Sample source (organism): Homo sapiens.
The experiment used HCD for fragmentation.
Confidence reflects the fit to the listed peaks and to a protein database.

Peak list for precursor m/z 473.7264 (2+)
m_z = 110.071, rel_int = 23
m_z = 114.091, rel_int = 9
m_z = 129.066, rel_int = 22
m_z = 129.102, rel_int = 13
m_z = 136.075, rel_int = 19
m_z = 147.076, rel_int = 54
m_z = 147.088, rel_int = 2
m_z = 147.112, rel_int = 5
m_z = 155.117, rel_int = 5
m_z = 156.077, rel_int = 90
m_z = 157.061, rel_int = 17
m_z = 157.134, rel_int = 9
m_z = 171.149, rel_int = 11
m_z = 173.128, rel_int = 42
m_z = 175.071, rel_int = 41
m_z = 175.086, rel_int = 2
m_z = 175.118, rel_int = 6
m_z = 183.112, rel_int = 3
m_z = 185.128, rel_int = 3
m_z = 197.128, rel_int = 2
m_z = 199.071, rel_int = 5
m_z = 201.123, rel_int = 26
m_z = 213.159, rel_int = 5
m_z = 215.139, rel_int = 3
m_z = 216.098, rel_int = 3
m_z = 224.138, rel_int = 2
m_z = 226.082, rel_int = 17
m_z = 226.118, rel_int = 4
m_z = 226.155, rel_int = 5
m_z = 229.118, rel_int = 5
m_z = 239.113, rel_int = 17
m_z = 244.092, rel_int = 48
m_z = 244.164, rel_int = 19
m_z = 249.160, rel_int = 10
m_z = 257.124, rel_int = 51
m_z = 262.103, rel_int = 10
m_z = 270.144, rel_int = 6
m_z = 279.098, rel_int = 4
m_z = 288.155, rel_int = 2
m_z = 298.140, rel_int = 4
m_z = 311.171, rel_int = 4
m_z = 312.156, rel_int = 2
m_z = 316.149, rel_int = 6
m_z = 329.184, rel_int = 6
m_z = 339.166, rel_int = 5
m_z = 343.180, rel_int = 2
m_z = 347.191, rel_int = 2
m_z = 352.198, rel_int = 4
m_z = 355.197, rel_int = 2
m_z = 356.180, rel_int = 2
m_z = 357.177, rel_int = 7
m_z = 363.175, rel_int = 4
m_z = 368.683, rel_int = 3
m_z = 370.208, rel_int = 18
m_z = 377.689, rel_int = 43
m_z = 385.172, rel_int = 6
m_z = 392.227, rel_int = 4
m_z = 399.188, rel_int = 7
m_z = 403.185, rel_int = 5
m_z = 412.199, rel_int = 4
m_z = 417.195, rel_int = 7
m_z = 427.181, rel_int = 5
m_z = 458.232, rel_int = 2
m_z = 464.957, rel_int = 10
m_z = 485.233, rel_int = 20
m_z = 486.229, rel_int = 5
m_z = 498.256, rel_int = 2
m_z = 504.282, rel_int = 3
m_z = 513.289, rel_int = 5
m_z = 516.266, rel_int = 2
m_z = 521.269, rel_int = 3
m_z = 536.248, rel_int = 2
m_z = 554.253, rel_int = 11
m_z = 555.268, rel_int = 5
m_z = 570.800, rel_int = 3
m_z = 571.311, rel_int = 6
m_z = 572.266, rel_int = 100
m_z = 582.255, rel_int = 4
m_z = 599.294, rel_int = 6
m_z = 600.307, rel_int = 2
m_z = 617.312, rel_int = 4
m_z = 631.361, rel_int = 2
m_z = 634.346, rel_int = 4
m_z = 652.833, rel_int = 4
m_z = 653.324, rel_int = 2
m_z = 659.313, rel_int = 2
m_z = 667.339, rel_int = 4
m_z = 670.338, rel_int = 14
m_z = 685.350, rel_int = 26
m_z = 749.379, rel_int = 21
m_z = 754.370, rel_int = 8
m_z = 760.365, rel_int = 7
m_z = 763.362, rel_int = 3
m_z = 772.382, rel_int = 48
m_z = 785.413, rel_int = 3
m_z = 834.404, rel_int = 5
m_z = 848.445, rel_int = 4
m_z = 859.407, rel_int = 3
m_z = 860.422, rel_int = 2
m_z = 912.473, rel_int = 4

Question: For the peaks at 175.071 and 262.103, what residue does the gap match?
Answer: The gap comes to 87.032. The residue that fits is serine (S), residue mass 87.032.

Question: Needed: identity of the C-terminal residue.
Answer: H = histidine.

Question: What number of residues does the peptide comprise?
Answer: Residues: 9.

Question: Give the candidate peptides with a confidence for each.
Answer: SSSLSDLTH
Match confidence: confident, 99%

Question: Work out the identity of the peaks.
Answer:
* 110.071 = imm(H)
* 147.076 = a2+
* 156.077 = y1+
* 157.061 = b2-H2O+
* 173.128 = int(SL-CO)
* 175.071 = b2+
* 183.112 = int(SL-H2O)
* 197.128 = int(LT-H2O)
* 201.123 = int(SL)
* 215.139 = int(LT)
* 229.118 = int(DL)
* 239.113 = y2-H2O+
* 244.092 = b3-H2O+
* 257.124 = y2+
* 262.103 = b3+
* 270.144 = int(SSL-H2O)
* 288.155 = int(SSL)
* 298.140 = int(LSD-H2O)
* 316.149 = int(LSD)
* 343.180 = y6++
* 352.198 = y3-H2O+
* 357.177 = b4-H2O+
* 370.208 = y3+
* 377.689 = y7-H2O++
* 403.185 = int(SLSD)
* 417.195 = int(SDLT)
* 485.233 = y4+
* 554.253 = y5-H2O+
* 572.266 = y5+
* 667.339 = y6-H2O+
* 685.350 = y6+
* 754.370 = y7-H2O+
* 772.382 = y7+
* 859.407 = y8+